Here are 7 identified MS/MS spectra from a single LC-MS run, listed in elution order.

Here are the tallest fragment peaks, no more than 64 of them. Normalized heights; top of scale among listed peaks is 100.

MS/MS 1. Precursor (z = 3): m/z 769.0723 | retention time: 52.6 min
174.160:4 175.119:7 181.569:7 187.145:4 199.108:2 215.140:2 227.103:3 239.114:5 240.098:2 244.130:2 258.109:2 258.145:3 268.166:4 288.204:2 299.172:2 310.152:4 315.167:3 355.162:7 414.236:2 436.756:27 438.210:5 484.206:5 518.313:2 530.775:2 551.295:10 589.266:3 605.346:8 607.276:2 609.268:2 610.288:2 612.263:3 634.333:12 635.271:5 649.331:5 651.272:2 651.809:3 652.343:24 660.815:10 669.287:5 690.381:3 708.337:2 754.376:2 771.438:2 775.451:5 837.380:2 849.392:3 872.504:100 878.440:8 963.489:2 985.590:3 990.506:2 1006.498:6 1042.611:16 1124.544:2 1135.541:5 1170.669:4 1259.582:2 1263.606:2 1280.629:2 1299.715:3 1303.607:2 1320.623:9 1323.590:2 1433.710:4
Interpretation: THAQLTPEQEQGIPK[+42.0106]SMVIR
Reliability: 0.99
Other candidates: none
Mods: acetylation on K15
Explained intensity: 84%
Species: Saccharomyces cerevisiae
Observed mass: 2304.195 Da
Labelled peaks:
y1: 175.119
LT-CO internal: 187.145
TP internal: 199.108
LT internal: 215.140
PE internal: 227.103
b2: 239.114
EQ-H2O internal: 240.098
EQ internal: 258.109
K[+42.0106]S internal: 258.145
PK[+42.0106] internal: 268.166
y2: 288.204
QGI internal: 299.172
b3: 310.152
PEQ internal: 355.162
AQLT internal: 414.236
y7^2: 436.756
b4: 438.210
PEQE internal: 484.206
y4: 518.313
b5: 551.295
y5: 605.346
PEQEQ internal: 612.263
b6-H2O: 634.333
b12-H2O^2: 651.809
b6: 652.343
b12^2: 660.815
PEQEQG internal: 669.287
y6: 775.451
y7: 872.504
b8: 878.440
y8: 985.590
b9: 1006.498
y9: 1042.611
b10: 1135.541
y10: 1170.669
b11: 1263.606
y11: 1299.715
b12-NH3: 1303.607
b12: 1320.623
b13: 1433.710

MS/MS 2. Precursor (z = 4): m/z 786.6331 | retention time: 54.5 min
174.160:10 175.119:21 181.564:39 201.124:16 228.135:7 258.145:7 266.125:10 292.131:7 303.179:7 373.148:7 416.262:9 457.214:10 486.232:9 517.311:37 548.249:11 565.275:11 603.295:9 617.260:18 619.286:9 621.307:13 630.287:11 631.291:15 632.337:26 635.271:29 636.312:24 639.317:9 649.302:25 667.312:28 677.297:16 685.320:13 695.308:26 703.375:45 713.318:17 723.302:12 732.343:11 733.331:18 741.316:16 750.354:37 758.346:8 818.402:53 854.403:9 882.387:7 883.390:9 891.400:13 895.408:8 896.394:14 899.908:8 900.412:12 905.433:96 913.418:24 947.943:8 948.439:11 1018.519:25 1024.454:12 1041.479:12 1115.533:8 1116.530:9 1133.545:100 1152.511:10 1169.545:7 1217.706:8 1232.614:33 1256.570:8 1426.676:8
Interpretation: QHLDAANYQQSK[+42.0106]SGNNLVDLSDADTLQR
Reliability: 0.99
Other candidates: none
Mods: acetylation on K12
Explained intensity: 69%
Species: Saccharomyces cerevisiae
Observed mass: 3142.503 Da
Labelled peaks:
y1: 175.119
LS internal: 201.124
NL internal: 228.135
SK[+42.0106] internal: 258.145
b2: 266.125
YQ internal: 292.131
y2: 303.179
SGNN internal: 373.148
y3: 416.262
b8^2: 457.214
y4: 517.311
b5-NH3: 548.249
b5: 565.275
b6-NH3: 619.286
y5: 632.337
b6: 636.312
y6: 703.375
b7-H2O: 732.343
b7-NH3: 733.331
b7: 750.354
y7: 818.402
b16-NH3^2: 891.400
b8-H2O: 895.408
b8-NH3: 896.394
b16^2: 899.908
b16^2 13C: 900.412
y8: 905.433
b8: 913.418
b17-NH3^2: 947.943
b17-NH3^2 13C: 948.439
y9: 1018.519
b9-NH3: 1024.454
b9: 1041.479
y10-H2O: 1115.533
y10-H2O 13C: 1116.530
y10: 1133.545
b10-NH3: 1152.511
b10: 1169.545
y11: 1232.614
b11: 1256.570
b12: 1426.676

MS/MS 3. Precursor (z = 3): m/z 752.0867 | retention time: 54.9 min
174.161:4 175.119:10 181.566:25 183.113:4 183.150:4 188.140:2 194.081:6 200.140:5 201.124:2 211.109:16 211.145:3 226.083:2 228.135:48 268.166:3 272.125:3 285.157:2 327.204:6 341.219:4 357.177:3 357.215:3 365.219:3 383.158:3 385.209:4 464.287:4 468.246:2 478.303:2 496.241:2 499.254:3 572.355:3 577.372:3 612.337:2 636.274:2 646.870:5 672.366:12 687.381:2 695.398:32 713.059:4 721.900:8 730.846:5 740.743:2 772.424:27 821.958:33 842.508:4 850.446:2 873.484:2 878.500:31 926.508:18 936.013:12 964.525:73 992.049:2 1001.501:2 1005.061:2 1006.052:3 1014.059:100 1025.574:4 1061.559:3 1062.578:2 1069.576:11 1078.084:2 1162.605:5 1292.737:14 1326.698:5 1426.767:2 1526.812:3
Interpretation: VQVGDIVTVGQC[+57.0215]RPISK[+42.0106]TVR
Reliability: 0.99
Other candidates: none
Mods: carbamidomethylation on C12 and acetylation on K17
Explained intensity: 70%
Species: Saccharomyces cerevisiae
Observed mass: 2253.238 Da
Labelled peaks:
y1: 175.119
VT-H2O internal: 183.113
PI-CO internal: 183.150
a2: 200.140
VT internal: 201.124
b2-NH3: 211.109
PI internal: 211.145
b2: 228.135
VGD internal: 272.125
QVG internal: 285.157
b3: 327.204
VTVG internal: 357.215
VGDI internal: 385.209
b5: 499.254
b6: 612.337
y11^2: 672.366
y12^2: 721.900
y13^2: 772.424
y14^2: 821.958
y7: 842.508
y15^2: 878.500
y16^2: 936.013
y17^2: 964.525
y18-H2O^2: 1005.061
y18^2: 1014.059
y19-NH3^2: 1069.576
y19^2: 1078.084
y11-NH3: 1326.698
y13-NH3: 1526.812

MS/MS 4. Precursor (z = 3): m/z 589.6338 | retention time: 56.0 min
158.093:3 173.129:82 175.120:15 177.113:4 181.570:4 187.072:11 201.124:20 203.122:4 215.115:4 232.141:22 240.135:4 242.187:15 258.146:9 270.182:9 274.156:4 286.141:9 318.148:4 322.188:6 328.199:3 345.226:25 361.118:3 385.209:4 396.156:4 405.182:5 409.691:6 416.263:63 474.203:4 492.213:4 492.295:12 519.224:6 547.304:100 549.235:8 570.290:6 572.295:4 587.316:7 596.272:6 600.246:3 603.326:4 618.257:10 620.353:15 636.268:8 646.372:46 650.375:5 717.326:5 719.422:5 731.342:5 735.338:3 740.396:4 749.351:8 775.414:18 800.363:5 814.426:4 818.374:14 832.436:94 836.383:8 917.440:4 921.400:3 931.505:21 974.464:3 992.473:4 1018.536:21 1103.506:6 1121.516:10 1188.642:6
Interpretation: SIGSSM[+15.9949]K[+42.0106]SVGEVMAIGR
Reliability: 0.98
Other candidates: none
Mods: oxidation on M6 and acetylation on K7
Explained intensity: 79%
Species: Saccharomyces cerevisiae
Observed mass: 1765.880 Da
Labelled peaks:
y1-NH3: 158.093
a2: 173.129
y1: 175.120
GE internal: 187.072
b2: 201.124
y2-NH3: 215.115
y2: 232.141
b3-H2O: 240.135
b3: 258.146
y5^2: 274.156
VGE internal: 286.141
M[+15.9949]K[+42.0106] internal: 318.148
y3-NH3: 328.199
y3: 345.226
VGEV internal: 385.209
SM[+15.9949]K[+42.0106] internal: 405.182
b8-H2O^2: 409.691
y4: 416.263
SSM[+15.9949]K[+42.0106] internal: 492.213
y5: 547.304
y6: 646.372
b7-H2O: 731.342
b7: 749.351
y7: 775.414
y8-H2O: 814.426
b8-H2O: 818.374
y8: 832.436
b8: 836.383
b9-H2O: 917.440
y9: 931.505
b10-H2O: 974.464
b10: 992.473
y10: 1018.536
b11-H2O: 1103.506
b11: 1121.516
y11: 1188.642

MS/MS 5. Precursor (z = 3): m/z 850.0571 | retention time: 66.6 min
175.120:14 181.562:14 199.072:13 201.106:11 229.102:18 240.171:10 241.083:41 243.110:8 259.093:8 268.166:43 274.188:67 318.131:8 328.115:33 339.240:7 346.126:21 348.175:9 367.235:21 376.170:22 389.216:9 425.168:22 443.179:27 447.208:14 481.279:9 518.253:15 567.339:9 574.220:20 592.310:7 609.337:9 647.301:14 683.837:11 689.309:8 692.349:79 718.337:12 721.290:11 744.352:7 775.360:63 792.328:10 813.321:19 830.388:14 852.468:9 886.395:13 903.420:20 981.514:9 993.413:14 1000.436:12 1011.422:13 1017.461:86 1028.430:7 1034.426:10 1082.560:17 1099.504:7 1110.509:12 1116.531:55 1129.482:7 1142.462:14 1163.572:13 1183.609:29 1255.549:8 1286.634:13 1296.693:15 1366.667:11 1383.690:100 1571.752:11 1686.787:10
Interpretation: [+42.0106]-SESPMFAANGMPK[+42.0106]VNQGAEEDVR
Reliability: 0.99
Other candidates: none
Mods: acetylation on the N-terminus and acetylation on K13
Explained intensity: 78%
Species: Saccharomyces cerevisiae
Observed mass: 2547.149 Da
Labelled peaks:
y1: 175.120
PM-CO internal: 201.106
PM internal: 229.102
PK[+42.0106]-CO internal: 240.171
b2-H2O: 241.083
NQ internal: 243.110
b2: 259.093
PK[+42.0106] internal: 268.166
y2: 274.188
a3: 318.131
b3-H2O: 328.115
b3: 346.126
PK[+42.0106]V internal: 367.235
PMF internal: 376.170
y3: 389.216
b4-H2O: 425.168
b4: 443.179
PMFA internal: 447.208
PK[+42.0106]VN internal: 481.279
y4: 518.253
b5: 574.220
PK[+42.0106]VNQ internal: 609.337
y5: 647.301
y12-NH3^2: 683.837
y12^2: 692.349
y6: 718.337
b6: 721.290
y7: 775.360
b7: 792.328
y8-NH3: 886.395
y8: 903.420
y9-NH3: 1000.436
y9: 1017.461
b10: 1034.426
y10-NH3: 1099.504
y10: 1116.531
b21-NH3^2: 1129.482
y11: 1286.634
y12-NH3: 1366.667
y12: 1383.690
y14: 1571.752

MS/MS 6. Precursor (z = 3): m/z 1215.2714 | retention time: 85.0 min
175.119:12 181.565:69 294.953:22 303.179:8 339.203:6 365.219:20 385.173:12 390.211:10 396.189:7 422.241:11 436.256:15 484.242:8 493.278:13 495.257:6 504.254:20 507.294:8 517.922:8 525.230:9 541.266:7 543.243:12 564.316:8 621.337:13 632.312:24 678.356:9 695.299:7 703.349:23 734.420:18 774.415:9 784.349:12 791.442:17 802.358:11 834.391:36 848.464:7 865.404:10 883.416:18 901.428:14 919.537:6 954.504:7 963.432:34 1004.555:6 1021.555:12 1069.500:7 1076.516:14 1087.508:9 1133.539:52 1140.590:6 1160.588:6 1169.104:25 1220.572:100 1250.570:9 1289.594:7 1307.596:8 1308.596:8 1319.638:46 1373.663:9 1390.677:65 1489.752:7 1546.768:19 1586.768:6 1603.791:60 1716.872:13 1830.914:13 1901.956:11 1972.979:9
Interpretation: STATGPSEAVWYGPPK[+42.0106]AANLGGVAVSGLEMAQNSQR
Reliability: 0.99
Other candidates: none
Mods: acetylation on K16
Explained intensity: 75%
Species: Saccharomyces cerevisiae
Observed mass: 3642.792 Da
Labelled peaks:
y1: 175.119
y2: 303.179
PK[+42.0106]A internal: 339.203
PPK[+42.0106] internal: 365.219
PSEA internal: 385.173
y3: 390.211
GPPK[+42.0106] internal: 422.241
PPK[+42.0106]A internal: 436.256
PSEAV internal: 484.242
y4: 504.254
PPK[+42.0106]AA internal: 507.294
PPK[+42.0106]AAN internal: 621.337
y5: 632.312
y6: 703.349
b9-H2O: 784.349
b9: 802.358
y7: 834.391
b10-H2O: 883.416
b10: 901.428
y8: 963.432
b11-H2O: 1069.500
y9: 1076.516
b11: 1087.508
y10: 1133.539
y23-NH3^2: 1160.588
y23^2: 1169.104
y11: 1220.572
b12: 1250.570
b13-H2O: 1289.594
b13: 1307.596
b13 13C: 1308.596
y12: 1319.638
y13-NH3: 1373.663
y13: 1390.677
y14: 1489.752
y15: 1546.768
y16-NH3: 1586.768
y16: 1603.791
y17: 1716.872
y18: 1830.914
y19: 1901.956
y20: 1972.979

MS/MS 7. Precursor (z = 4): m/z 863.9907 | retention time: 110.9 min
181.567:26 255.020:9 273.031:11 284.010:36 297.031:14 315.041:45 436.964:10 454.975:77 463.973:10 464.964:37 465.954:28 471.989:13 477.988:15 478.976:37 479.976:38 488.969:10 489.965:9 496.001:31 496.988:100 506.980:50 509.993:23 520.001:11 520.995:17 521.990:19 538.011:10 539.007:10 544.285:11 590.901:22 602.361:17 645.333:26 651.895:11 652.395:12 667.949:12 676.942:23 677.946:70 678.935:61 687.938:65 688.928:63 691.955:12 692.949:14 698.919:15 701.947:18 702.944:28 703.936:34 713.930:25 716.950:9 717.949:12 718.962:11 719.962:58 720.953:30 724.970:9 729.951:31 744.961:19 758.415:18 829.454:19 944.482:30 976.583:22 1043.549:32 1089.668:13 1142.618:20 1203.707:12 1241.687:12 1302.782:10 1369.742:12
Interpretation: IIK[+42.0106]HTLDIINVLTDQNPIQVVVDAITNTGPR
Reliability: 0.90
Other candidates: none
Mods: acetylation on K3
Explained intensity: 17%
Species: Saccharomyces cerevisiae
Observed mass: 3451.934 Da
Labelled peaks:
y5: 544.285
b10^2: 602.361
y6: 645.333
b11^2: 651.895
b11^2 13C: 652.395
y7: 758.415
y8: 829.454
y9: 944.482
b8: 976.583
y10: 1043.549
b9: 1089.668
y11: 1142.618
b10: 1203.707
y12: 1241.687
b11: 1302.782
y13: 1369.742

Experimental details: The sample originates from Saccharomyces cerevisiae. Recorded for this sample: material: cells; medium: medium lacking leucine and uracil. Protein cleavage by trypsin. Which instrument and fragmentation? Orbitrap Eclipse and HCD.